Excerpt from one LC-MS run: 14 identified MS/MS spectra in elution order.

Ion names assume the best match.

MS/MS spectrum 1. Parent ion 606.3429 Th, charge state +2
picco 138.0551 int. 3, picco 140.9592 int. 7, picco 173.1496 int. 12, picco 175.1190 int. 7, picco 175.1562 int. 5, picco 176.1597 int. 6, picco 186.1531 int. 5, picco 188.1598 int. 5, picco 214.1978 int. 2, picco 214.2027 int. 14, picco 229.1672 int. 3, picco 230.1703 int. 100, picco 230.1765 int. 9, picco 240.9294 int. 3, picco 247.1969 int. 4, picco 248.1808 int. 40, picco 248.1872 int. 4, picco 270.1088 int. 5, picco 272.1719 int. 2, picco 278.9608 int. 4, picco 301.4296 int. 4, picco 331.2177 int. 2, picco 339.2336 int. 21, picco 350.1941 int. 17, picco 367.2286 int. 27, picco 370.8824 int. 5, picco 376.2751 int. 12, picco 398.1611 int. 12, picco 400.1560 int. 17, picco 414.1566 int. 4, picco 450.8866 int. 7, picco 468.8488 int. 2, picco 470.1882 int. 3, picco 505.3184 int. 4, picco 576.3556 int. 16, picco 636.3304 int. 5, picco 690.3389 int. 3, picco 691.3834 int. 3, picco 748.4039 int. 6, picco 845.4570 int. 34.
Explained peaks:
| m/z | ion |
|---|---|
| 376.28 | y1 |
| 505.32 | y2 |
| 576.36 | y3 |
| 691.38 | y4 |
| 748.40 | y5 |
| 845.46 | y6 |
| 367.23 | b1 |
| 636.33 | b4 |
| 339.23 | a1 |
| 270.11 | int(PGD) |
| 470.19 | int(PGDAE) |
| 230.17 | tag ion |
Suggested sequence: [TMT6plex]-HPGDAEK[TMT6plex]
Probability: 0.99

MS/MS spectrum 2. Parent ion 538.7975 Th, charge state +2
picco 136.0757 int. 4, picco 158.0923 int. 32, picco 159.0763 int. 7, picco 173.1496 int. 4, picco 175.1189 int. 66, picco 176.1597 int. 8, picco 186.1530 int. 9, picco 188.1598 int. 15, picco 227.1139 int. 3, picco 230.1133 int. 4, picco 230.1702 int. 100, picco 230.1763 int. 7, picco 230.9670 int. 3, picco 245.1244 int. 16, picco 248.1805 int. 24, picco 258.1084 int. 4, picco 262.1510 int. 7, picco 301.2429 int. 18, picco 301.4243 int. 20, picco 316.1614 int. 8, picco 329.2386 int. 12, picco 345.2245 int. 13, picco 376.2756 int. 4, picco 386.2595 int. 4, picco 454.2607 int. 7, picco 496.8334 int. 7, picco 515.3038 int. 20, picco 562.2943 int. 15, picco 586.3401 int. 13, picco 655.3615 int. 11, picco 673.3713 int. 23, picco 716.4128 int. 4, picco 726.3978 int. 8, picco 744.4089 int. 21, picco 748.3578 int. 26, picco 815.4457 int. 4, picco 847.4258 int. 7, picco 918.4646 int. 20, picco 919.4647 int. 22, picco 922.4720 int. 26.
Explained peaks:
| m/z | ion |
|---|---|
| 175.12 | y1 |
| 262.15 | y2 |
| 562.29 | y6 |
| 748.36 | y8 |
| 329.24 | b1 |
| 386.26 | b2 |
| 515.30 | b3 |
| 586.34 | b4 |
| 673.37 | b5 |
| 744.41 | b6 |
| 815.45 | b7 |
| 158.09 | y1-NH3 |
| 245.12 | y2-NH3 |
| 316.16 | y3-NH3 |
| 655.36 | b5-H2O |
| 726.40 | b6-H2O |
| 301.24 | a1 |
| 716.41 | a6 |
| 159.08 | int(AS) |
| 230.11 | int(ASA) |
| 258.11 | int(GEA) |
| 230.17 | tag ion |
Suggested sequence: [TMT6plex]-VGEASAASR
Probability: 0.99

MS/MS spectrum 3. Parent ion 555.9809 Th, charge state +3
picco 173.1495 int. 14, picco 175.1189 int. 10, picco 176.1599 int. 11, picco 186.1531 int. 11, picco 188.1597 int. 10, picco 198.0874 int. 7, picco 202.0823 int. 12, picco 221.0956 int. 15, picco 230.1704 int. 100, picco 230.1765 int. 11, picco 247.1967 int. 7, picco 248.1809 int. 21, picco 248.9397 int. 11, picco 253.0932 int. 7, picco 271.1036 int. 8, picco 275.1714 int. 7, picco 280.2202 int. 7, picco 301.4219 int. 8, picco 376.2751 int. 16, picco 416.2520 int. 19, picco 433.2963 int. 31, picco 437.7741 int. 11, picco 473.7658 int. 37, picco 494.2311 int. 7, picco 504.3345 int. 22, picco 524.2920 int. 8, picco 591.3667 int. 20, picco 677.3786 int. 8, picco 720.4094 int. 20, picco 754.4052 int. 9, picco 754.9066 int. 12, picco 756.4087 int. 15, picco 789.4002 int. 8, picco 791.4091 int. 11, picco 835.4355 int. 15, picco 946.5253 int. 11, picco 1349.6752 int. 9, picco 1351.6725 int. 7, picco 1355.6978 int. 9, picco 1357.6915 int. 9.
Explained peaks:
| m/z | ion |
|---|---|
| 376.28 | y1 |
| 433.30 | y2 |
| 504.33 | y3 |
| 591.37 | y4 |
| 720.41 | y5 |
| 835.44 | y6 |
| 416.25 | b3++ |
| 946.53 | b4 |
| 473.77 | b4++ |
| 230.17 | tag ion |
Suggested sequence: [TMT6plex]-K[TMT6plex]EDDESAGK[TMT6plex]
Probability: 0.99

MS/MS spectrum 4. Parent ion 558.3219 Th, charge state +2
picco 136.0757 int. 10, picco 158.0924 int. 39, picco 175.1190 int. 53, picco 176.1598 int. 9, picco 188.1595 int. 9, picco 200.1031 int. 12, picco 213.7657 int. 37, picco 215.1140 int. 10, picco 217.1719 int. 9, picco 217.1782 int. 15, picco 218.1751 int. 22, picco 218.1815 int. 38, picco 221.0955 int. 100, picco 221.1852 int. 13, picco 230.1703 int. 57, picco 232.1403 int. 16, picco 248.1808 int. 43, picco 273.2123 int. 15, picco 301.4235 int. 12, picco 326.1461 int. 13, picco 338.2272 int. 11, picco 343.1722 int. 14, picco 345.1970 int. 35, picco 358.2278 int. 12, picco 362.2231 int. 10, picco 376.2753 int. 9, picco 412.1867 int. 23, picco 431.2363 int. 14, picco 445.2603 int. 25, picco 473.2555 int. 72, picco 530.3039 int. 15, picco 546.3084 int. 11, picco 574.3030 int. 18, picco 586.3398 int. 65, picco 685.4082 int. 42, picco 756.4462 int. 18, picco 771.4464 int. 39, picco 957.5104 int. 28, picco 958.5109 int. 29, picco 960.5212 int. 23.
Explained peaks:
| m/z | ion |
|---|---|
| 175.12 | y1 |
| 232.14 | y2 |
| 431.24 | y4 |
| 530.30 | y5 |
| 771.45 | y7 |
| 345.20 | b1 |
| 473.26 | b2 |
| 586.34 | b3 |
| 685.41 | b4 |
| 756.45 | b5 |
| 158.09 | y1-NH3 |
| 215.11 | y2-NH3 |
| 343.17 | y3-NH3 |
| 445.26 | a2 |
| 200.10 | int(AQ) |
| 230.17 | tag ion |
Suggested sequence: [TMT6plex]-DQIVAQGR
Probability: 0.99

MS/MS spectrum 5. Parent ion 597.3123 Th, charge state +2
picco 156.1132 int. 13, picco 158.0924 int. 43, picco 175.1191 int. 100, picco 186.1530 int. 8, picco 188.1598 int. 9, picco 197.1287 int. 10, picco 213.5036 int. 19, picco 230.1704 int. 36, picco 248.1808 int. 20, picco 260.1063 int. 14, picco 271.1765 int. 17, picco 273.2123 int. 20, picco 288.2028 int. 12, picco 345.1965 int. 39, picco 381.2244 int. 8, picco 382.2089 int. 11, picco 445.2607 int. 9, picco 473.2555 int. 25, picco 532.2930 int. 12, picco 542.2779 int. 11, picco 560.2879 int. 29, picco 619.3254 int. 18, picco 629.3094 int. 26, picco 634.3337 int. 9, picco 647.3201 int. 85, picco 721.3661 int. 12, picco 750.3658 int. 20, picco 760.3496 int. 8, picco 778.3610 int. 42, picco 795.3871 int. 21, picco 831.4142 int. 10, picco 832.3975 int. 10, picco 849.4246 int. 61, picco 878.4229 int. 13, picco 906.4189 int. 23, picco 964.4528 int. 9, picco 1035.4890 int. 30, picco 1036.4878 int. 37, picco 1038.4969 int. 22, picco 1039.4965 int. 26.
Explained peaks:
| m/z | ion |
|---|---|
| 175.12 | y1 |
| 288.20 | y2 |
| 634.33 | y5 |
| 721.37 | y6 |
| 849.42 | y7 |
| 345.20 | b1 |
| 473.26 | b2 |
| 560.29 | b3 |
| 647.32 | b4 |
| 778.36 | b5 |
| 906.42 | b6 |
| 158.09 | y1-NH3 |
| 271.18 | y2-NH3 |
| 831.41 | y7-H2O |
| 832.40 | y7-NH3 |
| 542.28 | b3-H2O |
| 629.31 | b4-H2O |
| 760.35 | b5-H2O |
| 445.26 | a2 |
| 532.29 | a3 |
| 619.33 | a4 |
| 750.37 | a5 |
| 878.42 | a6 |
| 260.11 | int(MQ) |
| 230.17 | tag ion |
Suggested sequence: [TMT6plex]-DQSSMQLR
Probability: 0.99

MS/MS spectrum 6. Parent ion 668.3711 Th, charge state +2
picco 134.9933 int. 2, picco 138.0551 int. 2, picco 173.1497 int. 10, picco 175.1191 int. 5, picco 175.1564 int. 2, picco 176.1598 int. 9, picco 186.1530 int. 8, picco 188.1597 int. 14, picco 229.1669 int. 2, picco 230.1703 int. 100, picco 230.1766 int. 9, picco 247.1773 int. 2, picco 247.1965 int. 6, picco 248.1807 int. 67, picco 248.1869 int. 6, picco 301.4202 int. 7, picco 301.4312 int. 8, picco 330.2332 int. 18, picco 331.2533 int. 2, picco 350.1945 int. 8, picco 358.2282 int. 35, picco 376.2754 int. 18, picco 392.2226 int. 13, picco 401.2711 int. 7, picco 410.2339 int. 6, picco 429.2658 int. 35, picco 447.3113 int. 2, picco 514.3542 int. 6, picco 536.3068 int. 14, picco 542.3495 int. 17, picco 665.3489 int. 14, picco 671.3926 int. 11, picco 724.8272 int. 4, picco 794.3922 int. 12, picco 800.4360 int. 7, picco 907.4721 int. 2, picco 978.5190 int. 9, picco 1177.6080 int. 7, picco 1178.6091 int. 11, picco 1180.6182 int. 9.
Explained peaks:
| m/z | ion |
|---|---|
| 376.28 | y1 |
| 536.31 | y2 |
| 665.35 | y3 |
| 794.39 | y4 |
| 907.47 | y5 |
| 978.52 | y6 |
| 358.23 | b1 |
| 429.27 | b2 |
| 542.35 | b3 |
| 671.39 | b4 |
| 800.44 | b5 |
| 330.23 | a1 |
| 401.27 | a2 |
| 514.35 | a3 |
| 230.17 | tag ion |
Suggested sequence: [TMT6plex]-QAIEEC[Carbamidomethyl]K[TMT6plex]
Probability: 0.99

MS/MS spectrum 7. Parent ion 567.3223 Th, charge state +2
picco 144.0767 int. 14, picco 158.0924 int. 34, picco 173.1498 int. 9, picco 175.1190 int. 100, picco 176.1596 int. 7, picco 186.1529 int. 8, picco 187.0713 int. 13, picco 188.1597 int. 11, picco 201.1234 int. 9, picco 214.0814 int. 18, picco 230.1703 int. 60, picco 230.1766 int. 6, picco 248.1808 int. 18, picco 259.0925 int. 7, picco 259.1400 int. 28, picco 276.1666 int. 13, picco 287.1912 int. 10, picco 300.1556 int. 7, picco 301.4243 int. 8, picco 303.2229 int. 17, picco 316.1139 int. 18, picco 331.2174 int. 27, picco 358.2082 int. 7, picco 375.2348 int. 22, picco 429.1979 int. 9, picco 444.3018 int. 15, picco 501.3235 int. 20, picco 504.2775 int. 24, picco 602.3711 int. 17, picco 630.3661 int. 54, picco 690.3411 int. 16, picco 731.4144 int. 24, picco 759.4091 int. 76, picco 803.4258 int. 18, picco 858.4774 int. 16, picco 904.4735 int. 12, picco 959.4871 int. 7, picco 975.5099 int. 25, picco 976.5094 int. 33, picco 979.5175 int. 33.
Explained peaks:
| m/z | ion |
|---|---|
| 175.12 | y1 |
| 276.17 | y2 |
| 375.23 | y3 |
| 504.28 | y4 |
| 690.34 | y6 |
| 803.43 | y7 |
| 331.22 | b1 |
| 444.30 | b2 |
| 501.32 | b3 |
| 630.37 | b4 |
| 759.41 | b5 |
| 858.48 | b6 |
| 158.09 | y1-NH3 |
| 259.14 | y2-NH3 |
| 358.21 | y3-NH3 |
| 303.22 | a1 |
| 602.37 | a4 |
| 731.41 | a5 |
| 187.07 | int(GE) |
| 201.12 | int(VT) |
| 259.09 | int(EE) |
| 300.16 | int(LGE) |
| 316.11 | int(GEE) |
| 429.20 | int(LGEE) |
| 230.17 | tag ion |
Suggested sequence: [TMT6plex]-TLGEEVTR
Probability: 0.99

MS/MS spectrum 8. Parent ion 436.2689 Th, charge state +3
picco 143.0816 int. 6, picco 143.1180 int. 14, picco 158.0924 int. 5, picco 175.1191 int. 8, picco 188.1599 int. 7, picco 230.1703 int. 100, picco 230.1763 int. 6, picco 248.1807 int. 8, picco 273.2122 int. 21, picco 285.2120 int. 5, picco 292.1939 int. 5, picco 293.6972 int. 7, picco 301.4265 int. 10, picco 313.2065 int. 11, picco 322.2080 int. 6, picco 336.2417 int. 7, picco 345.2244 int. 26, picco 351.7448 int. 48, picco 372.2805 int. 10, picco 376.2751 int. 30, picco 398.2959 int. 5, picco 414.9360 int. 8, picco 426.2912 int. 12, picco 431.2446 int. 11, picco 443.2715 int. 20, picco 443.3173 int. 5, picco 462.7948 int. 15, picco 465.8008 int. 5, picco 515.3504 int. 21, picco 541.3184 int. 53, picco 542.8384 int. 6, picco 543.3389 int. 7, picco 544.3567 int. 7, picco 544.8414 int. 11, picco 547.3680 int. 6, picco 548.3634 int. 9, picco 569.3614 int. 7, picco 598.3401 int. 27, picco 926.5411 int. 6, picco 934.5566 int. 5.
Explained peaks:
| m/z | ion |
|---|---|
| 376.28 | y1 |
| 351.74 | y4++ |
| 465.80 | y6++ |
| 515.35 | y2-NH3 |
| 426.29 | b2-CH4SO |
| 541.32 | b3-CH4SO |
| 598.34 | b4-CH4SO |
| 414.94 | parent-CH4SO+++ |
| 230.17 | tag ion |
Suggested sequence: [TMT6plex]-M[Oxidation]LDGLRK[TMT6plex]
Probability: 0.95

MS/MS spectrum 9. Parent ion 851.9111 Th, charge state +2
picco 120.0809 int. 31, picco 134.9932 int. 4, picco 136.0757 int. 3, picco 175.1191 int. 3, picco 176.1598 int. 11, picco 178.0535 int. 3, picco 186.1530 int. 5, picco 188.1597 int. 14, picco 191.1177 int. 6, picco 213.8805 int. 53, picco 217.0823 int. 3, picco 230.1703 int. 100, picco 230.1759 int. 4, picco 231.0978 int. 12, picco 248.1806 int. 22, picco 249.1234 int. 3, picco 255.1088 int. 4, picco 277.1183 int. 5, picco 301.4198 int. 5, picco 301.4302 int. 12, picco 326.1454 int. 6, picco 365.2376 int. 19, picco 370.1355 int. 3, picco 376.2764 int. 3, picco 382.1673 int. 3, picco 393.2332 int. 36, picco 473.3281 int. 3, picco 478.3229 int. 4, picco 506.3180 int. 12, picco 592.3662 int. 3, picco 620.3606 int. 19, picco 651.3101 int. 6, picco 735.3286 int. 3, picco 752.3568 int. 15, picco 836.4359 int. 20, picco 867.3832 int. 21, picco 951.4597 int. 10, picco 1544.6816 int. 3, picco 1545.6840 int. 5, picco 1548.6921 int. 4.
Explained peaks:
| m/z | ion |
|---|---|
| 752.36 | y6 |
| 867.38 | y7 |
| 393.23 | b1 |
| 506.32 | b2 |
| 620.36 | b3 |
| 836.44 | b5 |
| 951.46 | b6 |
| 231.10 | y2-H2O |
| 735.33 | y6-NH3 |
| 365.24 | a1 |
| 478.32 | a2 |
| 592.37 | a3 |
| 217.08 | int(TD) |
| 249.12 | int(FE-CO) |
| 277.12 | int(FE) |
| 120.08 | imm. F |
| 136.08 | imm. Y |
| 230.17 | tag ion |
Suggested sequence: [TMT6plex]-YLNTDDRAFEET
Probability: 0.90

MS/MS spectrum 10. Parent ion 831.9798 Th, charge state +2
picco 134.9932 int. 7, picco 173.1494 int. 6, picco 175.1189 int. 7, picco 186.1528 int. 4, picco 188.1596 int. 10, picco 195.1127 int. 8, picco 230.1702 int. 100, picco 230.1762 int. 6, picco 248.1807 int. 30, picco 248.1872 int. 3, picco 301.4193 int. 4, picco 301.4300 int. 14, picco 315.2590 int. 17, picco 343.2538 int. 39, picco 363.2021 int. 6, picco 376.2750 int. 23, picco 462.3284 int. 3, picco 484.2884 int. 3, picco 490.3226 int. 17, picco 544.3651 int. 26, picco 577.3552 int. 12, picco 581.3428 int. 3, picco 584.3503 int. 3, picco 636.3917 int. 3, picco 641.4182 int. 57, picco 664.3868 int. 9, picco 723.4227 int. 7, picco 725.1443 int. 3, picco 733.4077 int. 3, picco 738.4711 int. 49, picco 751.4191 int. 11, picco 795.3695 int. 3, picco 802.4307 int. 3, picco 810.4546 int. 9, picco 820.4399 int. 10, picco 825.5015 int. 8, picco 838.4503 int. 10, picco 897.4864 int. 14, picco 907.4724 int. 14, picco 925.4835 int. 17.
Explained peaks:
| m/z | ion |
|---|---|
| 376.28 | y1 |
| 544.37 | y3 |
| 641.42 | y4 |
| 738.47 | y5 |
| 825.50 | y6 |
| 343.25 | b1 |
| 490.32 | b2 |
| 577.36 | b3 |
| 664.39 | b4 |
| 751.42 | b5 |
| 838.45 | b6 |
| 925.48 | b7 |
| 733.41 | b5-H2O |
| 820.44 | b6-H2O |
| 907.47 | b7-H2O |
| 315.26 | a1 |
| 462.33 | a2 |
| 636.39 | a4 |
| 723.42 | a5 |
| 810.45 | a6 |
| 897.49 | a7 |
| 195.11 | int(PP) |
| 363.20 | int(PPPA) |
| 230.17 | tag ion |
Suggested sequence: [TMT6plex]-LFSSSSSPPPAK[TMT6plex]
Probability: 0.99

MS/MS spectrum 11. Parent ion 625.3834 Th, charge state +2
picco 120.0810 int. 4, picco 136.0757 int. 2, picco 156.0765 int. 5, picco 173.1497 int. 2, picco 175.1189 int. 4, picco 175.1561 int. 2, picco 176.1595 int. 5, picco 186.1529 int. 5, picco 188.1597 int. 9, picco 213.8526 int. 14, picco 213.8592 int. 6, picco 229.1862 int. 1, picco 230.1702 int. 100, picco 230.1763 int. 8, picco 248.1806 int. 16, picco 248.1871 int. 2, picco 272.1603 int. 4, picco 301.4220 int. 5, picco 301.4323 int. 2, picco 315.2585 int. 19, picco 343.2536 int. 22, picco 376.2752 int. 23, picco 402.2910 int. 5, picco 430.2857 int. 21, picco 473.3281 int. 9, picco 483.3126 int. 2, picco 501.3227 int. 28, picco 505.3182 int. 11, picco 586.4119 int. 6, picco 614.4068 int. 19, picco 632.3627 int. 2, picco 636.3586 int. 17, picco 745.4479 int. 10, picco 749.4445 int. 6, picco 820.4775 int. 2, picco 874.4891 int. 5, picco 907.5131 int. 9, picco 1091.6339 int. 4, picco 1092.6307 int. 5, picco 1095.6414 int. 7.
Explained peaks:
| m/z | ion |
|---|---|
| 376.28 | y1 |
| 505.32 | y2 |
| 636.36 | y3 |
| 749.44 | y4 |
| 820.48 | y5 |
| 907.51 | y6 |
| 343.25 | b1 |
| 430.29 | b2 |
| 501.32 | b3 |
| 614.41 | b4 |
| 745.45 | b5 |
| 874.49 | b6 |
| 483.31 | b3-H2O |
| 315.26 | a1 |
| 402.29 | a2 |
| 473.33 | a3 |
| 586.41 | a4 |
| 272.16 | int(SAI) |
| 230.17 | tag ion |
Suggested sequence: [TMT6plex]-LSAIMEK[TMT6plex]
Probability: 0.99

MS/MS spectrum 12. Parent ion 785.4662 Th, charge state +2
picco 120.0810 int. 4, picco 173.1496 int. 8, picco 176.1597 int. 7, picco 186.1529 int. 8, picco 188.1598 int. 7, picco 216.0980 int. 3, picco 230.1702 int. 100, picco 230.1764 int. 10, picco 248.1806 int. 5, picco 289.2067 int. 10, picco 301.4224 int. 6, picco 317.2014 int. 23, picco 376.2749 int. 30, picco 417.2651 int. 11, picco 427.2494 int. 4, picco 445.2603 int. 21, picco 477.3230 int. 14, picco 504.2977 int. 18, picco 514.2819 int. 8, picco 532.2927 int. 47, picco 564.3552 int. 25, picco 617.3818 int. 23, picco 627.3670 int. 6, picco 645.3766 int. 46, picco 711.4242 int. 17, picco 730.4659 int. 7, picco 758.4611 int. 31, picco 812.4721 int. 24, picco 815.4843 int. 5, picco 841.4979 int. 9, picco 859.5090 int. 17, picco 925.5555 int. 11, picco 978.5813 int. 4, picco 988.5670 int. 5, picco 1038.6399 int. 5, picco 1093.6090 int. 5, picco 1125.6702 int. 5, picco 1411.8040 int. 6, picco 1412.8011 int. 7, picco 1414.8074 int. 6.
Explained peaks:
| m/z | ion |
|---|---|
| 376.27 | y1 |
| 477.32 | y2 |
| 564.36 | y3 |
| 711.42 | y4 |
| 812.47 | y5 |
| 925.56 | y6 |
| 1038.64 | y7 |
| 1125.67 | y8 |
| 627.37 | y9++ |
| 317.20 | b1 |
| 445.26 | b2 |
| 532.29 | b3 |
| 645.38 | b4 |
| 758.46 | b5 |
| 859.51 | b6 |
| 1093.61 | b8 |
| 427.25 | b2-H2O |
| 514.28 | b3-H2O |
| 841.50 | b6-H2O |
| 988.57 | b7-H2O |
| 289.21 | a1 |
| 417.27 | a2 |
| 504.30 | a3 |
| 617.38 | a4 |
| 730.47 | a5 |
| 216.10 | int(QS) |
| 120.08 | imm. F |
| 230.17 | tag ion |
Suggested sequence: [TMT6plex]-SQSLLTFSTK[TMT6plex]
Probability: 0.99

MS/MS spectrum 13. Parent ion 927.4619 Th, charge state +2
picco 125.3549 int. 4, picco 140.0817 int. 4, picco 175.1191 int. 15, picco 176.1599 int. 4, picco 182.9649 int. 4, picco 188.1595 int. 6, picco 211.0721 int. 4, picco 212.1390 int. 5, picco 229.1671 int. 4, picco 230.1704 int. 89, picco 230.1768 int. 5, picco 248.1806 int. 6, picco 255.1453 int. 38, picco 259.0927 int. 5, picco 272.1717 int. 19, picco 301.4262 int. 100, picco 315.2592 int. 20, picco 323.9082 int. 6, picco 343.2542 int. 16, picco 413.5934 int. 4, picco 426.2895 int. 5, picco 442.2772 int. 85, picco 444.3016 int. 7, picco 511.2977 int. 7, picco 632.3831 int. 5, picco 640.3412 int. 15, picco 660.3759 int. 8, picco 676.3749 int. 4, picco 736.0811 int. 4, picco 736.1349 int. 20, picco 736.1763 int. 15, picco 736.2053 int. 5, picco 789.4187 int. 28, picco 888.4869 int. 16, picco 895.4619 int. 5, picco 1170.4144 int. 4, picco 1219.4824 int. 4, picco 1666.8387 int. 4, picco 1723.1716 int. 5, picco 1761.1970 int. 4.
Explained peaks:
| m/z | ion |
|---|---|
| 175.12 | y1 |
| 272.17 | y2 |
| 442.28 | y4 |
| 343.25 | b1 |
| 444.30 | b2 |
| 660.38 | b4 |
| 789.42 | b5 |
| 888.49 | b6 |
| 255.15 | y2-NH3 |
| 640.34 | y6-CH4SO |
| 426.29 | b2-H2O |
| 315.26 | a1 |
| 632.38 | a4 |
| 895.46 | parent-CH4SO++ |
| 259.09 | int(EE) |
| 230.17 | tag ion |
Suggested sequence: [TMT6plex]-LTSEEVFDM[Oxidation]DGIPR
Probability: 0.99

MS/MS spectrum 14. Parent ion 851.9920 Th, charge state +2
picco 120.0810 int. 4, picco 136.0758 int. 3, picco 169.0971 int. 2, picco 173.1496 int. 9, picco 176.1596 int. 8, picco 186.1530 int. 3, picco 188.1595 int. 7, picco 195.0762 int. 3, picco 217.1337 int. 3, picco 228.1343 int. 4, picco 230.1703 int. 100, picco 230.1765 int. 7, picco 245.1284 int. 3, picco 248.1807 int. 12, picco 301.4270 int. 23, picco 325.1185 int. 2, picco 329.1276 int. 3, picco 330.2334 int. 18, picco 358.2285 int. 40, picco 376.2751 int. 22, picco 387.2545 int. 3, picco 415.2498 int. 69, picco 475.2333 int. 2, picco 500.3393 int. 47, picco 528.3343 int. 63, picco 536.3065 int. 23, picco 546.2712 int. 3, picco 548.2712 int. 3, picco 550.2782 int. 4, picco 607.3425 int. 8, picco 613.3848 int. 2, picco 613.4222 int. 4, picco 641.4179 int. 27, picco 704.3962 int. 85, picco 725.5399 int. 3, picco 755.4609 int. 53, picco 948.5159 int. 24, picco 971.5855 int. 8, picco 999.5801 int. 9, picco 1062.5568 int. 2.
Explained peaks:
| m/z | ion |
|---|---|
| 376.28 | y1 |
| 536.31 | y2 |
| 607.34 | y3 |
| 704.40 | y4 |
| 948.52 | y6 |
| 1062.56 | y7 |
| 358.23 | b1 |
| 415.25 | b2 |
| 528.33 | b3 |
| 641.42 | b4 |
| 755.46 | b5 |
| 999.58 | b7 |
| 330.23 | a1 |
| 387.25 | a2 |
| 500.34 | a3 |
| 613.42 | a4 |
| 971.59 | a7 |
| 169.10 | int(PA) |
| 217.13 | int(PF-CO) |
| 228.13 | int(IN) |
| 245.13 | int(PF) |
| 329.13 | int(PAC[Carbamidomethyl]) |
| 120.08 | imm. F |
| 230.17 | tag ion |
Suggested sequence: [TMT6plex]-QGIINPFPAC[Carbamidomethyl]K[TMT6plex]
Probability: 0.99

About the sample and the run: The specimen is from Mus musculus. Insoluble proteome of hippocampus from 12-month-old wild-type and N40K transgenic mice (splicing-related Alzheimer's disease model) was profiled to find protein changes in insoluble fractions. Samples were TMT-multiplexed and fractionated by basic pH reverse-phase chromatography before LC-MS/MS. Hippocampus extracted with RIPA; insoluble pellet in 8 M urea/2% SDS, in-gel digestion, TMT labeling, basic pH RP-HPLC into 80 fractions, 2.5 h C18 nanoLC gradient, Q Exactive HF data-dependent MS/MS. Conditions of this sample: run type: fraction series; material: hippocampus; time: 12 months of age; extract: RIPA-insoluble fraction (8 M urea, 2% SDS); tmt mix: wild type and N40K transgenic; fraction: 28. Protein digestion was performed with trypsin. Acquisition: HCD on Q Exactive HF.